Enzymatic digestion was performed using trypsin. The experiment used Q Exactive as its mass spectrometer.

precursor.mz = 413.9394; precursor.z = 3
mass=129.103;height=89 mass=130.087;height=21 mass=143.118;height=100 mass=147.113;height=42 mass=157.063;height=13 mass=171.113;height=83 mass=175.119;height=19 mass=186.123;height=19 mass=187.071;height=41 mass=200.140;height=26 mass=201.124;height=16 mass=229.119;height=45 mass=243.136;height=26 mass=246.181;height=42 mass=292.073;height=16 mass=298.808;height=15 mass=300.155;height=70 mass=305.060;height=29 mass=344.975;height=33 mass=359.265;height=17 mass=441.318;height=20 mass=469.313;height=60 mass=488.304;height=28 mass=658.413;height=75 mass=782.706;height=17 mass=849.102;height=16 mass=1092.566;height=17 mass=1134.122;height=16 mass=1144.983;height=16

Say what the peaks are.
147.113 (y1 +K); 246.181 (y2 +V); 359.265 (y3 +L); 488.304 (y4 +E); 658.413 (y6 +GI); 186.123 (b2 +GK); 469.313 (b5 +GLL); 129.103 (y1-H2O); 130.087 (y1-NH3); 441.318 (a5); 300.155 (GIE internal)

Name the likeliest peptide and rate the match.
GKGLLIGIELVK
Confidence: high, 99%